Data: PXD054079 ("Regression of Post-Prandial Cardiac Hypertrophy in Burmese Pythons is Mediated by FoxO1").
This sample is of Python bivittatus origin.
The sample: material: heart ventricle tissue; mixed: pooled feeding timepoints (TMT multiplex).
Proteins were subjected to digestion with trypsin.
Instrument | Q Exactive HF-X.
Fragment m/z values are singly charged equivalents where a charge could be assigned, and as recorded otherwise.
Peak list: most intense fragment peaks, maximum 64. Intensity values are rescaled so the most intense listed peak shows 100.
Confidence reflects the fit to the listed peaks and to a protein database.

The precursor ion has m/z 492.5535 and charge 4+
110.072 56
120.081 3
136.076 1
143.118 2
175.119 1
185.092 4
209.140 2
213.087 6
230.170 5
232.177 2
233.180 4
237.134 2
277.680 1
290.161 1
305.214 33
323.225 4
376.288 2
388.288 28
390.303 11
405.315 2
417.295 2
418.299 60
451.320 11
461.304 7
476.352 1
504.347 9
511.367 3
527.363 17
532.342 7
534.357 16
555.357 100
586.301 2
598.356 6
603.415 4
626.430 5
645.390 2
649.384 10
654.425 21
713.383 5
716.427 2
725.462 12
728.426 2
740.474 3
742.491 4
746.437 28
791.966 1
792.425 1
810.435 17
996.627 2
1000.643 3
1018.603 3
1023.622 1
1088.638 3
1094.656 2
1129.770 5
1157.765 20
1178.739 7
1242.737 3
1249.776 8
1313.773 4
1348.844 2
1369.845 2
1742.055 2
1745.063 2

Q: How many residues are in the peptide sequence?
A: 9 residues long.

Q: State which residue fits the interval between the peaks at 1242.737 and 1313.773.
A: The step is 71.036; alanine (A) has residue mass 71.037 and matches it.

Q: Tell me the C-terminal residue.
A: Lysine, i.e. K.

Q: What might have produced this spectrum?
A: [+304.2071]-IHVAK[+304.2071]PDM[+15.9949]K[+304.2071] (99%)

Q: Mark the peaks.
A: 110.072 [immonium H]; 185.092 [int. PD-28]; 209.140 [int. HV-28]; 213.087 [int. PD]; 237.134 [int. HV]; 305.214 [intact tag]; 390.303 [a(1)]; 418.299 [b(1)]; 451.320 [y(1)]; 476.352 [int. AK[+304.2071]-28]; 504.347 [int. AK[+304.2071]]; 527.363 [a(2)]; 534.357 [y(2)-64]; 555.357 [b(2)]; 598.356 [y(2)]; 603.415 [int. VAK[+304.2071]]; 626.430 [a(3)]; 645.390 [int. K[+304.2071]PD]; 649.384 [y(3)-64]; 654.425 [b(3)]; 713.383 [y(3)]; 716.427 [int. AK[+304.2071]PD]; 725.462 [b(4)]; 740.474 [int. HVAK[+304.2071]]; 746.437 [y(4)-64]; 792.425 [y(4)-18]; 810.435 [y(4)]; 1129.770 [a(5)]; 1157.765 [b(5)]; 1178.739 [y(5)-64]; 1242.737 [y(5)]; 1249.776 [y(6)-64]; 1313.773 [y(6)]; 1348.844 [y(7)-64]; 1369.845 [b(7)]

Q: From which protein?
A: Protein AHNAK2 isoform X1 (AHNAK2, A0A9F5IB33), residues 2827 to 2835.

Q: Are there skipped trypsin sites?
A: There are none.

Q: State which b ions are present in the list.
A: b1, b2, b3, b4, b5 and b7.